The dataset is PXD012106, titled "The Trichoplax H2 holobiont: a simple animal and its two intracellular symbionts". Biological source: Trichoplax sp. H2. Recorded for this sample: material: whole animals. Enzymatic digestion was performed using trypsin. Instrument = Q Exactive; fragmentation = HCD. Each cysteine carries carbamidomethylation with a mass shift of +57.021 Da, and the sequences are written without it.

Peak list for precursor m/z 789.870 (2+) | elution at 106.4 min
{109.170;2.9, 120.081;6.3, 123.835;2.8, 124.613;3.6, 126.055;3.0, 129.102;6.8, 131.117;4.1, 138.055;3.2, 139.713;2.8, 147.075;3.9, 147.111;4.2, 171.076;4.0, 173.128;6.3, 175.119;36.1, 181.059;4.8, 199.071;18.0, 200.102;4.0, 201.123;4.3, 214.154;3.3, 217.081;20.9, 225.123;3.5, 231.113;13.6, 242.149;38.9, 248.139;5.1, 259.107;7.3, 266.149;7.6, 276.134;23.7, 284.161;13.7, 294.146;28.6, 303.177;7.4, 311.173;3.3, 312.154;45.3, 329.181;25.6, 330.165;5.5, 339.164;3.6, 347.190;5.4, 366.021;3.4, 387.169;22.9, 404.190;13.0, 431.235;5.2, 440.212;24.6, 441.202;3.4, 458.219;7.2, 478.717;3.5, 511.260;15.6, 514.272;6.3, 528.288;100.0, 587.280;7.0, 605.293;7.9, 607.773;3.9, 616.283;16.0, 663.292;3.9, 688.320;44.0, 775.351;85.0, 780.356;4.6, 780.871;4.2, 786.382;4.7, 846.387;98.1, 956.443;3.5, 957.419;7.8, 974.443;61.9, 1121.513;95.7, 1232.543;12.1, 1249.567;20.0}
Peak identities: 175.119 y1 +R, 303.177 y2 +Q, 431.235 y3 +Q, 528.288 y4 +P, 688.320 y5 +C, 775.351 y6 +S, 846.387 y7 +A, 974.443 y8 +Q, 1121.513 y9 +F, 1249.567 y10 +Q, 217.081 b2 +ES, 330.165 b3 +I, 458.219 b4 +Q, 605.293 b5 +F, 511.260 y4-NH3, 956.443 y8-H2O, 957.419 y8-NH3, 478.717 y8-H2O^2+, 1232.543 y10-NH3, 616.283 y10-H2O^2+, 199.071 b2-H2O, 312.154 b3-H2O, 440.212 b4-H2O, 587.280 b5-H2O, 786.382 b7-H2O, 780.871 parent-H2O^2+, 173.128 int SI-CO, 200.102 int QA, 201.123 int SI, 214.154 int IQ-CO, 242.149 int IQ, 248.139 int QF-CO, 276.134 int QF, 311.173 int SIQ-H2O, 329.181 int SIQ, 404.190 int QFQ, 120.081 immonium F
Match: ESIQFQASCPQQR
Assignment confidence: 99%
Theoretical neutral mass: 1577.7256 Da
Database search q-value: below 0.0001
Observed mass: 1577.725 Da
Order not shown by the fragments: E1-S2